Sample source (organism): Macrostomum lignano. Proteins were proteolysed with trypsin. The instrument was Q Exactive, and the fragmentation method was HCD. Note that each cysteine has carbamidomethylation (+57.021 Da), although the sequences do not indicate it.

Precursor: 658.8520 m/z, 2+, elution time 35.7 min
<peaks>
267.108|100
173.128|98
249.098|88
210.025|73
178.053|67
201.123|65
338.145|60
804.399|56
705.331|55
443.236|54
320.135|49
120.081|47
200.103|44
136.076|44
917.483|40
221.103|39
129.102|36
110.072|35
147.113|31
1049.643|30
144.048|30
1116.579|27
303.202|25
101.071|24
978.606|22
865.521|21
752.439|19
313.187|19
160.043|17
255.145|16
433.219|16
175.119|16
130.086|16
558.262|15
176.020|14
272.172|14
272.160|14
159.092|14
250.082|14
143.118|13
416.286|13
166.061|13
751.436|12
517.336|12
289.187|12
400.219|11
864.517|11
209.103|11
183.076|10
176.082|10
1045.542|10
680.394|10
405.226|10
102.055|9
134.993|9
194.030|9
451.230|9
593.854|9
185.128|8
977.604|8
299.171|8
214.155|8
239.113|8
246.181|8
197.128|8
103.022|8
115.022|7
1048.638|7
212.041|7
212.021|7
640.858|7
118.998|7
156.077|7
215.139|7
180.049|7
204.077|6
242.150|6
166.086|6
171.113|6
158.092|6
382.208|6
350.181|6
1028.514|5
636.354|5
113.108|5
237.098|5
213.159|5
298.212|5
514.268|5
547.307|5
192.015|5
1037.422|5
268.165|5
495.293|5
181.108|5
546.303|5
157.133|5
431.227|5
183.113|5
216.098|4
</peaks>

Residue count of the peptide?
Residues: 12.

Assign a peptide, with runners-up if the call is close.
1) TVAQLVFDGNPR [near certain, 99%]

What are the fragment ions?
* 175.119 = y1
* 272.172 = y2
* 443.236 = y4
* 558.262 = y5
* 705.331 = y6
* 804.399 = y7
* 917.483 = y8
* 1116.579 = y10
* 201.123 = b2
* 272.160 = b3
* 400.219 = b4
* 158.092 = y1-NH3
* 255.145 = y2-NH3
* 514.268 = y9-H2O²⁺
* 183.113 = b2-H2O
* 382.208 = b4-H2O
* 495.293 = b5-H2O
* 173.128 = a2
* 299.171 = int. VAQ
* 313.187 = int. AQL
* 101.071 = Q immonium
* 120.081 = F immonium
Probably co-isolated: EHALLAYTLGVK, charge 2, m/z 657.87; its peaks: y1 147.113, y2 246.181, b2 267.108, y3 303.202, b3 338.145, y4 416.286, b4 451.230, y5 517.336, y6 680.394, y7 751.436, y8 864.517, y9 977.604, y10 1048.638